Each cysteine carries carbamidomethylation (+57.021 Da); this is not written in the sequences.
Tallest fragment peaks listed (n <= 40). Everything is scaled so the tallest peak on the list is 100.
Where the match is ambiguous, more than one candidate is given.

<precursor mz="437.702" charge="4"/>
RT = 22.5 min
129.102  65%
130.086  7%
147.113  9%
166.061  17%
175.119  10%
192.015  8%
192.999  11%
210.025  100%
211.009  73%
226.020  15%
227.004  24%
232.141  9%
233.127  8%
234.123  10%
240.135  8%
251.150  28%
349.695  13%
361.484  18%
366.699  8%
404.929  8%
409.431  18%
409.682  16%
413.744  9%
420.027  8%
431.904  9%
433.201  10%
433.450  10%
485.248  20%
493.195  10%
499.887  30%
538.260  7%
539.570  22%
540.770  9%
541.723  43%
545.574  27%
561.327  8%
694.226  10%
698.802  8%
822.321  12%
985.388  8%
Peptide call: IHTGEKPFACNECGK
ID confidence: 99%
Mods: only the fixed ones
Calculated monoisotopic mass: 1746.7818 Da
Share of listed intensity explained: 40%
Backbone bonds with an ion: 7 of 14
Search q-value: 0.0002
Organism: Homo sapiens
Order not shown by the fragments: G4-E5, F8-G14
Peak labels: [(129.102, "y1-H2O"), (130.086, "y1-NH3"), (147.113, "y1"), (251.150, "b2"), (409.431, "y14(4+)"), (409.682, "y14(4+) 13C"), (433.201, "parent-H2O(4+)"), (433.450, "parent-NH3(4+)"), (493.195, "y8(2+)"), (499.887, "y13(3+)"), (538.260, "b5"), (541.723, "y9(2+)"), (545.574, "y14(3+)"), (698.802, "y12(2+)"), (985.388, "y8")]

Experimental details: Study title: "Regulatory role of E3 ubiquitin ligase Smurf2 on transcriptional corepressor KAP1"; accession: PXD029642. The origin of the sample is Homo sapiens. Conditions of this sample: strain: HEK293T; material: cells; genotype: FLAG-KAP1 overexpression. Cleaved with trypsin. The fragmentation method was HCD, and the measurements were made on Q Exactive.